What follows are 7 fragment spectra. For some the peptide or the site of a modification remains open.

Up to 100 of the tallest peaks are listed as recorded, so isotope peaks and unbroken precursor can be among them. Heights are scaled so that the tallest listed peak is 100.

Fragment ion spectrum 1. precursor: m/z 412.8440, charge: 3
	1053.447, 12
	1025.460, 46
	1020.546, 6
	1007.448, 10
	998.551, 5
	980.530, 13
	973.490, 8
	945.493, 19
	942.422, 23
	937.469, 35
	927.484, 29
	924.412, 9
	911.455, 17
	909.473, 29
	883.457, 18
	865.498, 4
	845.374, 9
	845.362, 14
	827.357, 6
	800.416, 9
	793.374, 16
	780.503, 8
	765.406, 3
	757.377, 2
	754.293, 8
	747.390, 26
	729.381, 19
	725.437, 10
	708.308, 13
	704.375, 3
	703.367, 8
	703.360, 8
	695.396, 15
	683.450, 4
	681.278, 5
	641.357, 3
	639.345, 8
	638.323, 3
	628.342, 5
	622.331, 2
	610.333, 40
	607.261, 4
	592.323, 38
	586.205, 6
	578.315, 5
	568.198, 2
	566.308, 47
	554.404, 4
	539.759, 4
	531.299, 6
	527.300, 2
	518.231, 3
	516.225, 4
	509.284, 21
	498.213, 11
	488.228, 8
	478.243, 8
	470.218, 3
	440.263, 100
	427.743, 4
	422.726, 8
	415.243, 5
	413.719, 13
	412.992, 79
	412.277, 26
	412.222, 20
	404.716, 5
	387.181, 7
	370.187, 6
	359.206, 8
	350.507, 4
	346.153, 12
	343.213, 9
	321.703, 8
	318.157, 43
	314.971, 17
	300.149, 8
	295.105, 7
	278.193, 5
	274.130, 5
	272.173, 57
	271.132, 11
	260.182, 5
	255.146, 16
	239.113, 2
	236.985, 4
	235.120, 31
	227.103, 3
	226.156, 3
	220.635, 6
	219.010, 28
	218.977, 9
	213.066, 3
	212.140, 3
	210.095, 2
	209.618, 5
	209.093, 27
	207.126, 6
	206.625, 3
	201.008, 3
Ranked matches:
- IT[Phospho]PHTS[Phospho]PAPR | 95%
Precursor mass error: +0.1 ppm
Share of listed intensity explained: 30%
Bond coverage: 7 of 9
Species: Homo sapiens
Interpreted peaks:
y4++: 220.635
y2-NH3: 255.146
y2: 272.173
b2: 295.105
y3: 343.213
y8-H3PO4++: 422.726
y4: 440.263
y5-H3PO4: 509.284
y5: 607.261
y6-H3PO4: 610.333
y6: 708.308
y7-H3PO4: 747.390
y7-H2O: 827.357
y7: 845.362
y8-H2O: 924.412
y8: 942.422
y9-H3PO4: 1025.460

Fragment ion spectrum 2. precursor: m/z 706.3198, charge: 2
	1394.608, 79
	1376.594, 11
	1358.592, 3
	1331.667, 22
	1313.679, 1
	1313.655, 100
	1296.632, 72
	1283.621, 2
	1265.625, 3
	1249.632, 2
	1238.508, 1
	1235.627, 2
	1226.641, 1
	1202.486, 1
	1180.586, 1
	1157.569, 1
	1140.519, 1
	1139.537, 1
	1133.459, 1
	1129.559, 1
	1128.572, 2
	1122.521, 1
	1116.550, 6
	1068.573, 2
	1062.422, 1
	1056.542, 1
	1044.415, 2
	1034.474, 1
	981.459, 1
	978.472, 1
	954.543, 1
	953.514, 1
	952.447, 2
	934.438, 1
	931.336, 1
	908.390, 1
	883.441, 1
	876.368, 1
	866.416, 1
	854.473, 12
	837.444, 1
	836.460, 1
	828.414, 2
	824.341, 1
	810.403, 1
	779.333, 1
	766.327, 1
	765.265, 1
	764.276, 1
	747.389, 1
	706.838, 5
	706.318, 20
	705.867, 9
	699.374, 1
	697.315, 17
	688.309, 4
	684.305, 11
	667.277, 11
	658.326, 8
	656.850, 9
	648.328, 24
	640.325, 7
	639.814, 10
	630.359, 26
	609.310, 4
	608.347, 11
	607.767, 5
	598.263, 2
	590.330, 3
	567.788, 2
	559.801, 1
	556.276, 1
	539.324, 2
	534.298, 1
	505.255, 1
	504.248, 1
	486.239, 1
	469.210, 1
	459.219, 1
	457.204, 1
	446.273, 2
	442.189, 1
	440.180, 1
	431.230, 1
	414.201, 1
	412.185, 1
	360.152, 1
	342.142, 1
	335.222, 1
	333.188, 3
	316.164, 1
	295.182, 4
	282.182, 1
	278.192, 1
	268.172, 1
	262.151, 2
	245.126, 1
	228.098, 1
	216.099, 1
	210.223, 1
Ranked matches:
- QGSGRES[Phospho]PSLASR | 85%
Precursor mass error: -0.2 ppm
Share of listed intensity explained: 17%
Bond coverage: 7 of 12
Species: Homo sapiens
Interpreted peaks:
a3: 245.126
y2: 262.151
y3-NH3: 316.164
y3: 333.188
b8++: 440.180
y4: 446.273
b5-NH3: 469.210
b5: 486.239
b6-NH3: 598.263
y6: 630.359
b7-H3PO4: 684.305
precursor-H2O++: 697.315
y7-H3PO4: 699.374
precursor++: 706.318
b7-H2O: 764.276
b7-NH3: 765.265
y7-H2O: 779.333
y8-H3PO4: 828.414
y8-H2O: 908.390
b10-H3PO4: 981.459
b10-NH3: 1062.422
y11-H3PO4: 1128.572
b11-NH3: 1133.459
y10: 1139.537

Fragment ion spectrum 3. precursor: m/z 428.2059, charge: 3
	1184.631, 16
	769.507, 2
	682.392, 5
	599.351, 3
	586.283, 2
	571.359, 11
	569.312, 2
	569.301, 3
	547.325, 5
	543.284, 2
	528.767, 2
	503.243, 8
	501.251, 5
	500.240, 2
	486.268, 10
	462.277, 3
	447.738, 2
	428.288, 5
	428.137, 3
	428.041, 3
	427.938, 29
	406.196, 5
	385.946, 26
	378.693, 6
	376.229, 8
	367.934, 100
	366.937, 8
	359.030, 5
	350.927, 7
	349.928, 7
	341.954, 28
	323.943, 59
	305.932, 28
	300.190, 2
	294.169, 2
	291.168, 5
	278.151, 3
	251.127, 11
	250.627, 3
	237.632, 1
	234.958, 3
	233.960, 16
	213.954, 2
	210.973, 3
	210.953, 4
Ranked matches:
- LRESLT[Phospho]PDGSK | 90%
Precursor mass error: -0.6 ppm
Share of listed intensity explained: 11%
Bond coverage: 5 of 10
Species: Homo sapiens
Interpreted peaks:
y3: 291.168
y4: 406.196
b8-H3PO4++: 447.738
b4: 486.268
y5: 503.243
a5: 571.359
y6-H3PO4: 586.283
b5: 599.351
b6-H3PO4: 682.392

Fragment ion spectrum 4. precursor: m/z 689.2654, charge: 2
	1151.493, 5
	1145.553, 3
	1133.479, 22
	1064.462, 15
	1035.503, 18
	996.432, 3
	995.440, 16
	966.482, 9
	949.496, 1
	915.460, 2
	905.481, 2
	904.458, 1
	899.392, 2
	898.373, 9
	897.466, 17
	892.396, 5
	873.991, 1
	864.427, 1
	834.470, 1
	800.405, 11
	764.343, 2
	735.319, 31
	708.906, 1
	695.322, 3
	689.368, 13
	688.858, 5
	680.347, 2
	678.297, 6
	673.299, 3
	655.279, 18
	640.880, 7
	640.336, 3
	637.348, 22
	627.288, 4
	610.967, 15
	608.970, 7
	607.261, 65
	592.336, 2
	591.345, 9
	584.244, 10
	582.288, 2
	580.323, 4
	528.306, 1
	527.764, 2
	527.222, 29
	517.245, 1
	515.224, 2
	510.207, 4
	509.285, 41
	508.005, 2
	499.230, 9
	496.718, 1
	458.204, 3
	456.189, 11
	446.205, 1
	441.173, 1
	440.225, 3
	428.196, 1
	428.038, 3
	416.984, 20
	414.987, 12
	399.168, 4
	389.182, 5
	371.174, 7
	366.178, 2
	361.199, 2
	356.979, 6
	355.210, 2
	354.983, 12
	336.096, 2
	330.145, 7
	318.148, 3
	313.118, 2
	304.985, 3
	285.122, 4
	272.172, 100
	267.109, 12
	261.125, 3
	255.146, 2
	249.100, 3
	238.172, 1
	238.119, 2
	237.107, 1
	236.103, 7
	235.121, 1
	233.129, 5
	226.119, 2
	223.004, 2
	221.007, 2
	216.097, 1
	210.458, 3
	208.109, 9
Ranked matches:
- GASS[Phospho]PYGAPGT[Phospho]PR | 95%
Precursor mass error: -0.0 ppm
Share of listed intensity explained: 49%
Bond coverage: 7 of 12
Species: Homo sapiens
Interpreted peaks:
b3: 216.097
internal GAP: 226.119
internal PY-CO: 233.129
y2-NH3: 255.146
internal PY: 261.125
y2: 272.172
b4-H3PO4: 285.122
internal PGT[Phospho]: 336.096
y3-H3PO4: 355.210
internal PYGA: 389.182
y5-H3PO4: 509.285
y4: 510.207
y6-H3PO4: 580.323
y5: 607.261
y7-H3PO4: 637.348
b8-H3PO4: 673.299
y6: 678.297
y7: 735.319
y8-H3PO4: 800.405
y9-H3PO4: 897.466
y9: 995.440
y10-H3PO4: 1064.462
y11-H3PO4: 1151.493

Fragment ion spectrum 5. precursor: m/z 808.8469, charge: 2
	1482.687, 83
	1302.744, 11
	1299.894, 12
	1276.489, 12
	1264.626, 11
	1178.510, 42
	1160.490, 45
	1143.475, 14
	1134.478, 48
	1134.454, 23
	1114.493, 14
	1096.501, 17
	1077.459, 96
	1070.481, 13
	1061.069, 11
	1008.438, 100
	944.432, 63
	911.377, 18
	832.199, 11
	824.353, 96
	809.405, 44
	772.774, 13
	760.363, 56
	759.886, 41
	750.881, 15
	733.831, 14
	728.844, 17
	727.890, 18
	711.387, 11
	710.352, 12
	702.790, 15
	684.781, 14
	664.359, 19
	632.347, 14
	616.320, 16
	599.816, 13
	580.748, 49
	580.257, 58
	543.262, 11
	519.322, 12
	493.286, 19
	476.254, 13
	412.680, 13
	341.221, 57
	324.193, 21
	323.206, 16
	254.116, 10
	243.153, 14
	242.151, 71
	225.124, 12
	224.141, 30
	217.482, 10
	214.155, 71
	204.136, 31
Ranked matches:
- QLVTS[Phospho]PSPM[Oxidation]SSSDGK | 98%
Precursor mass error: -0.5 ppm
Share of listed intensity explained: 47%
Bond coverage: 7 of 14
Species: Homo sapiens
Interpreted peaks:
y2: 204.136
a2: 214.155
b2-H2O: 224.141
b2-NH3: 225.124
b2: 242.151
b2 M+1: 243.153
b3-NH3: 324.193
b3: 341.221
y8++: 412.680
y6: 580.257
y8: 824.353
y9: 911.377
y10: 1008.438
y11-H3PO4: 1077.459
y12-H3PO4: 1178.510
y12: 1276.489

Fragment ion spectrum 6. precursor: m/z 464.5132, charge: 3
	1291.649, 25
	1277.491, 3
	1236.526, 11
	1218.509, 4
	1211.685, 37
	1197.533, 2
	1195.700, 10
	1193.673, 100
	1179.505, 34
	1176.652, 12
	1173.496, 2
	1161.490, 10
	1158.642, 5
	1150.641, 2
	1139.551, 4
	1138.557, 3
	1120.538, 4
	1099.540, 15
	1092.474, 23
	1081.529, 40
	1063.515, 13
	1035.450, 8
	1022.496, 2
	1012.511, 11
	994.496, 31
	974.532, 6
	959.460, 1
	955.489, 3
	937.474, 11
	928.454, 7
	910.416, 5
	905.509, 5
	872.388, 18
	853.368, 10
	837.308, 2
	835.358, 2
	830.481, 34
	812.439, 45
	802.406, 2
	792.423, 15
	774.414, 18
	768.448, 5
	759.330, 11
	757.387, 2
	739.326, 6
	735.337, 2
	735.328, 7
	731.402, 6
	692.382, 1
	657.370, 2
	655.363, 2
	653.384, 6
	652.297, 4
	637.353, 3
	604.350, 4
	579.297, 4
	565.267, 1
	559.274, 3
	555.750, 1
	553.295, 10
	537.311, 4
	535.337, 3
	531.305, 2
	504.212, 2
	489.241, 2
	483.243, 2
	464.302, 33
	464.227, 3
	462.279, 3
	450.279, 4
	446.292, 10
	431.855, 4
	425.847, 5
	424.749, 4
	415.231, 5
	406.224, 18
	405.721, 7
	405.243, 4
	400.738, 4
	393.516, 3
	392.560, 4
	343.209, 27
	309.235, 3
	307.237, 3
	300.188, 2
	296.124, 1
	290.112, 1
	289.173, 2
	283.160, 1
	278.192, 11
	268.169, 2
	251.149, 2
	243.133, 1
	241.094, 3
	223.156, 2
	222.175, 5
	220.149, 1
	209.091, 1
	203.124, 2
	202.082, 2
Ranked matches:
- GGS[Phospho]GYHSRS[Phospho]PAR | 65%
- GGSGY[Phospho]HSRS[Phospho]PAR | 15%
- GGS[Phospho]GYHS[Phospho]RSPAR | 10%
- GGS[Phospho]GY[Phospho]HSRSPAR | 5%
These differ only in where the modification sits.
Species: Homo sapiens
Interpreted peaks (top candidate):
b4-H3PO4: 241.094
y3: 343.209
precursor-H3PO4+++: 431.855
y9++: 555.750
y6-H3PO4: 655.363
y6-H2O: 735.328
y7-H3PO4: 792.423
y7-H2O: 872.388
y8-H3PO4: 955.489
y9-H3PO4: 1012.511
y8-H2O: 1035.450
y9-H2O: 1092.474
y10-H3PO4: 1179.505
y11-H3PO4: 1236.526
y10: 1277.491

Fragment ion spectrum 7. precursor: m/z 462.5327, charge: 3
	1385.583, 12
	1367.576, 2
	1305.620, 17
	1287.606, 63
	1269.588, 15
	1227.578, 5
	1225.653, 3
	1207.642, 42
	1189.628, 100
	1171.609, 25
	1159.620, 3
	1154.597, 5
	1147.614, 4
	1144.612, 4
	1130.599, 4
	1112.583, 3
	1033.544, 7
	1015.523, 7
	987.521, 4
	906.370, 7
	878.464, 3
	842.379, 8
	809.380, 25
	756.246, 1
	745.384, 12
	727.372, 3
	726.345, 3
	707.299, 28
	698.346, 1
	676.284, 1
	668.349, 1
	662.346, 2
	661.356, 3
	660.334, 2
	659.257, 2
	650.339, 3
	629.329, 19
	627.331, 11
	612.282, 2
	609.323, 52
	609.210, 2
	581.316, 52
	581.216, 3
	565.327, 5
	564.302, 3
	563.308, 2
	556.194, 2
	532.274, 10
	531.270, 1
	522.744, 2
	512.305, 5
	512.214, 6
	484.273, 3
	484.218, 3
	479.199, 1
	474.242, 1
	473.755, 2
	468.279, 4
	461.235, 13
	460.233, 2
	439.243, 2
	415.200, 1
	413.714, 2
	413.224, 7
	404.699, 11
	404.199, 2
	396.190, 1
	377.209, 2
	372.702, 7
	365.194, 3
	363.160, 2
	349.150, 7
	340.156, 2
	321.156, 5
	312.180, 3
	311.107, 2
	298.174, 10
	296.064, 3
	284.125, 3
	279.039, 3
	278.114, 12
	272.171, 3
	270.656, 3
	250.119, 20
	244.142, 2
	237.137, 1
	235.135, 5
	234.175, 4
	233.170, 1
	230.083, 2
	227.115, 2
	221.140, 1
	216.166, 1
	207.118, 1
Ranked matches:
- SRS[Phospho]RAS[Phospho]PATHR | 90%
Precursor mass error: +0.0 ppm
Share of listed intensity explained: 16%
Bond coverage: 5 of 10
Species: Homo sapiens
Interpreted peaks:
y3++: 207.118
b2-NH3: 227.115
b4-H3PO4++: 235.135
b2: 244.142
b5-H3PO4++: 270.656
b4++: 284.125
y2: 312.180
y3: 413.224
y8-H3PO4++: 439.243
y9-H3PO4++: 522.744
y5-H2O: 563.308
y5: 581.316
y6-H3PO4: 650.339
b6-H3PO4: 707.299
precursor: 1385.583

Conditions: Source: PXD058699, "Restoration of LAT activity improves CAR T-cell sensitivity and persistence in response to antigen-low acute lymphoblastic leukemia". Origin (species): Homo sapiens. Enzyme: trypsin. The spectra were recorded on Q Exactive HF-X. The software merged each recognised isotope cluster into one peak at charge 1.